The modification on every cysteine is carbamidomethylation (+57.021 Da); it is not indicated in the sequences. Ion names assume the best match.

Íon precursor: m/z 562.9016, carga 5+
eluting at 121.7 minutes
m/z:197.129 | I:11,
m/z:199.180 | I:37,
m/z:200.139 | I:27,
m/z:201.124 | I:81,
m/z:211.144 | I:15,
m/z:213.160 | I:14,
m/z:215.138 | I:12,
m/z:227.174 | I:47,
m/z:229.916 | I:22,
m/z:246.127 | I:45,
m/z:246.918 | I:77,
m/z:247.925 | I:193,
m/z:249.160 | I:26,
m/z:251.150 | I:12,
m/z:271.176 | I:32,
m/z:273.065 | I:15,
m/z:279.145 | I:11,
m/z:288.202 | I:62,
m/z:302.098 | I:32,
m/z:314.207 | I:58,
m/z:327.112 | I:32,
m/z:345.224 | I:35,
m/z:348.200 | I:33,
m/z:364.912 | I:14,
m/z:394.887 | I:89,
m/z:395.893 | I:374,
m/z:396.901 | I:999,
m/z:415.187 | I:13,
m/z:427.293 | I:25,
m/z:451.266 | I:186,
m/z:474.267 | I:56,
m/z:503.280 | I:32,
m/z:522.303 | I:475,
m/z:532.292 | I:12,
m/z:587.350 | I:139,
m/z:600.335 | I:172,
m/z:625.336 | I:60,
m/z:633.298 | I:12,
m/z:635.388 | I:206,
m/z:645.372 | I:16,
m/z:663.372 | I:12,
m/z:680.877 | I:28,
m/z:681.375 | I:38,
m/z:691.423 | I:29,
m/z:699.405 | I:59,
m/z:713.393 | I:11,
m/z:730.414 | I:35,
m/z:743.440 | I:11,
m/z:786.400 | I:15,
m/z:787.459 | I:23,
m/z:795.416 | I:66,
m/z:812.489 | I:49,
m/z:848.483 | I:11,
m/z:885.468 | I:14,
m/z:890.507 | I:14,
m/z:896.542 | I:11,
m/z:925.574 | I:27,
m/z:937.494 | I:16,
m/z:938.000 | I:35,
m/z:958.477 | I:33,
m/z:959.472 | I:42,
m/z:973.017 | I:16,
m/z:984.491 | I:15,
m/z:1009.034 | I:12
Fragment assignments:
ion	m/z
y2+ +IR	288.20
y3+ +Y	451.27
y4+ +A	522.30
y5+ +I	635.39
y6+ +C	795.42
y8+ +AA	937.49
b2+ +PI	211.14
b3+ +H	348.20
b8+	890.51
b12++	680.88
b13++ +V	730.41
b17+++	625.34
b18++ +A	973.02
y2-NH3+	271.18
b5-H2O+	532.29
b6-H2O+	645.37
GED internal	302.10
b12++ isotope	681.38
Putative peptide: PIHTTILNPHVHVIGEDAACIAYIR [confident]
Modifications: only the fixed ones | Elemental formula: C126H200N36O35S | Backbone bonds with an ion: 12 of 24 | Stretches of unproven order: P1-I2, T4-N8, P9-H12, I14-D17, I24-R25

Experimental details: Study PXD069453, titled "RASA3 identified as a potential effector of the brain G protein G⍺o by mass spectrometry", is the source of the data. The sample was prepared from Mus musculus. Protease for the digest: trypsin. Recorded on Q Exactive Plus.